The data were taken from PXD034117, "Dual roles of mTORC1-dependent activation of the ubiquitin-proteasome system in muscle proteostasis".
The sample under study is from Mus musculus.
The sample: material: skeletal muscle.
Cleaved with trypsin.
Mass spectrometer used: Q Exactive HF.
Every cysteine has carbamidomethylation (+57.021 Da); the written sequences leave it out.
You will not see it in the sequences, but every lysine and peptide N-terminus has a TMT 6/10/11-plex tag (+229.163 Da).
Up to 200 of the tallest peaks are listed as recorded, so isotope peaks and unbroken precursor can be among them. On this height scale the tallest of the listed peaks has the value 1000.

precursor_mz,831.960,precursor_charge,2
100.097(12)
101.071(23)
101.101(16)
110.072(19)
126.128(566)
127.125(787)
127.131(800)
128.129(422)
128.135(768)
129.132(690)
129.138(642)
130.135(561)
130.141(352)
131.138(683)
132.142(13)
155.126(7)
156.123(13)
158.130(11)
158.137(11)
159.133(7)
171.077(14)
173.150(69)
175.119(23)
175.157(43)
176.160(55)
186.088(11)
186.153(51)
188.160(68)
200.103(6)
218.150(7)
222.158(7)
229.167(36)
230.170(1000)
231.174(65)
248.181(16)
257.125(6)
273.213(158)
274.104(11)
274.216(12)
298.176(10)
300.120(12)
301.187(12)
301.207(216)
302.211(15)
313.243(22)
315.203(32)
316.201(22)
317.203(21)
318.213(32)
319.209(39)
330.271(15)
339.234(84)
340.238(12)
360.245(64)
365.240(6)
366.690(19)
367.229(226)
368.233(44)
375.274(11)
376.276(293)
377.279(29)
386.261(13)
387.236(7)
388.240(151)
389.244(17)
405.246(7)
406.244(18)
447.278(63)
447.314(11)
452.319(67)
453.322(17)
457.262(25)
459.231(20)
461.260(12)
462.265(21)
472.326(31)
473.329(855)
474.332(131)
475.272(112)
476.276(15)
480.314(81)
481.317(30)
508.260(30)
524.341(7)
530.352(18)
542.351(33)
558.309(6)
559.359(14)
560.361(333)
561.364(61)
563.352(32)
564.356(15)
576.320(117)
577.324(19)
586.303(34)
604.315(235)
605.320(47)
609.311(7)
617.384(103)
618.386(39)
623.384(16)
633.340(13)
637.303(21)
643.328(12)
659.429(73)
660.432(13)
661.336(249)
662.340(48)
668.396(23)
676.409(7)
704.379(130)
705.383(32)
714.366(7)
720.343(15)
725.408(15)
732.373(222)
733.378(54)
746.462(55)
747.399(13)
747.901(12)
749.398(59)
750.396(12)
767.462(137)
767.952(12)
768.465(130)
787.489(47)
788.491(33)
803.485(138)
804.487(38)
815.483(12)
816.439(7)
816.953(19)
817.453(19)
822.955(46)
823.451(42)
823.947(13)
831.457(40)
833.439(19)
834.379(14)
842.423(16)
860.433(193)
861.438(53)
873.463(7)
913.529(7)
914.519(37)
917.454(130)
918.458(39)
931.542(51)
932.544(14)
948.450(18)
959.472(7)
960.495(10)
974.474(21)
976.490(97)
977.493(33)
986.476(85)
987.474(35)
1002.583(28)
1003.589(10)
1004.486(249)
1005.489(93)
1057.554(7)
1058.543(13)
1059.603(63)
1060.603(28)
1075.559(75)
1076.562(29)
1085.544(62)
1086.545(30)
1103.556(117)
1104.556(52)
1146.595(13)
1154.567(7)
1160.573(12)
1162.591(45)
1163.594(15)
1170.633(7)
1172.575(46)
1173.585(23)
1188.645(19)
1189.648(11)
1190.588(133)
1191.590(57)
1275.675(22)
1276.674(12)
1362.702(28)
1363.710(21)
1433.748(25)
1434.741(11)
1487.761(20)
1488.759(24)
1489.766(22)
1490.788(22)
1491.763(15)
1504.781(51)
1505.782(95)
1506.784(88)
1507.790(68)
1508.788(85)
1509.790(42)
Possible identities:
1. ASSEGAQGSVSPK (confident)
Mods: only the fixed ones | Intensity explained: 82% | Bond coverage: 12 of 12 | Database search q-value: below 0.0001 | Protein match: LIM domain-binding protein 3 (Ldb3, Q9JKS4) | Protein positions: 169-181 | Order taken from the database: none
Fragment matches:
101.071: immonium Q
126.128: tag reporter
127.125: tag reporter
127.131: tag reporter
128.129: tag reporter
128.135: tag reporter
129.132: tag reporter
129.138: tag reporter
130.135: tag reporter
130.141: tag reporter
131.138: tag reporter
132.142: tag reporter iso1
186.088: internal QG
200.103: internal AQ
230.170: tag ion
231.174: tag ion iso1
257.125: internal GAQ
273.213: a(1)+
274.104: internal SEG
274.216: a(1)+ iso1
301.207: b(1)+
302.211: b(1)+ iso1
360.245: a(2)+
376.276: y(1)+
377.279: y(1)+ iso1
388.240: b(2)+
389.244: b(2)+ iso1
447.278: a(3)+
457.262: b(3)-H2O+
473.329: y(2)+
474.332: y(2)+ iso1
475.272: b(3)+
476.276: b(3)+ iso1
542.351: y(3)-H2O+
560.361: y(3)+
561.364: y(3)+ iso1
576.320: a(4)+
577.324: a(4)+ iso1
586.303: b(4)-H2O+
604.315: b(4)+
605.320: b(4)+ iso1
633.340: a(5)+
643.328: b(5)-H2O+
659.429: y(4)+
660.432: y(4)+ iso1
661.336: b(5)+
662.340: b(5)+ iso1
704.379: a(6)+
705.383: a(6)+ iso1
714.366: b(6)-H2O+
732.373: b(6)+
733.378: b(6)+ iso1
746.462: y(5)+
803.485: y(6)+
804.487: y(6)+ iso1
822.955: precursor-H2O++
823.451: precursor-H2O++ iso1
823.947: precursor-H2O++ iso2
842.423: b(7)-H2O+
860.433: b(7)+
861.438: b(7)+ iso1
913.529: y(7)-H2O+
914.519: y(7)-NH3+
917.454: b(8)+
918.458: b(8)+ iso1
931.542: y(7)+
932.544: y(7)+ iso1
976.490: a(9)+
977.493: a(9)+ iso1
986.476: b(9)-H2O+
987.474: b(9)-H2O+ iso1
1002.583: y(8)+
1003.589: y(8)+ iso1
1004.486: b(9)+
1005.489: b(9)+ iso1
1059.603: y(9)+
1060.603: y(9)+ iso1
1075.559: a(10)+
1076.562: a(10)+ iso1
1085.544: b(10)-H2O+
1086.545: b(10)-H2O+ iso1
1103.556: b(10)+
1104.556: b(10)+ iso1
1162.591: a(11)+
1163.594: a(11)+ iso1
1170.633: y(10)-H2O+
1172.575: b(11)-H2O+
1173.585: b(11)-H2O+ iso1
1188.645: y(10)+
1189.648: y(10)+ iso1
1190.588: b(11)+
1191.590: b(11)+ iso1
1275.675: y(11)+
1276.674: y(11)+ iso1
1362.702: y(12)+
1363.710: y(12)+ iso1